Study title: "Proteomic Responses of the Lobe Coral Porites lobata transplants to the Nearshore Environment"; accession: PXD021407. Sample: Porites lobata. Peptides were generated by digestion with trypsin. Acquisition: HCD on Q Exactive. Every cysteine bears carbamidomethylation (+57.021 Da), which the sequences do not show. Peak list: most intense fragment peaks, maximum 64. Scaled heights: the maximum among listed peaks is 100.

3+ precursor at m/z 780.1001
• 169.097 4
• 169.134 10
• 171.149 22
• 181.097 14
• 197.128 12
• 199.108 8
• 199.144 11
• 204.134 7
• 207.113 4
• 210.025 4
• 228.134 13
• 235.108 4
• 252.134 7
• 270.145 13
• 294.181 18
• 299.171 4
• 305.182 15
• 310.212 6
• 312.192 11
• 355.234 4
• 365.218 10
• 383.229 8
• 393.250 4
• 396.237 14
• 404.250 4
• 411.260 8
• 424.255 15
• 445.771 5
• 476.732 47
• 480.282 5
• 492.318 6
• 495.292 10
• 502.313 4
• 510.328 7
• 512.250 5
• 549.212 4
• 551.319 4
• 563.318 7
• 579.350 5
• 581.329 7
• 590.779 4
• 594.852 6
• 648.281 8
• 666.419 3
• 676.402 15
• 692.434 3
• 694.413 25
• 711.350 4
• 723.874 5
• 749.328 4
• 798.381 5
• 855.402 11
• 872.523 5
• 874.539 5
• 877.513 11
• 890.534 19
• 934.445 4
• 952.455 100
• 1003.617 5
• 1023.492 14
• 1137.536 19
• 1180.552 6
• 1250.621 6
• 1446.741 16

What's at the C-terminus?
The residue is lysine (K).

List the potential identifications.
VVPTLPATLPVINAPGSCFVTGK (prob. 99%)

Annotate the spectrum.
internal PA (169.097) | internal VP-28 (169.134) | a2 (171.149) | internal PT-18 (181.097) | internal VP (197.128) | internal PT (199.108) | b2 (199.144) | y2 (204.134) | internal IN (228.134) | internal PAT-18 (252.134) | internal PAT (270.145) | internal PTL-18 (294.181) | internal INA (299.171) | y3 (305.182) | internal LPV (310.212) | internal PTL (312.192) | internal TLPA (383.229) | y4 (404.250) | internal VPTL (411.260) | internal PVIN (424.255) | y9^2 (476.732) | internal PTLPA (480.282) | b5-18 (492.318) | internal PVINA (495.292) | b5 (510.328) | y10^2 (512.250) | internal PGSCF (549.212) | y5 (551.319) | internal PATLPV (579.350) | internal PTLPAT (581.329) | internal PGSCFV (648.281) | y6 (711.350) | y14^2 (723.874) | y7 (798.381) | y8 (855.402) | b9-18 (874.539) | y9-18 (934.445) | y9 (952.455) | y10 (1023.492) | y11 (1137.536) | y12 (1250.621) | y14 (1446.741)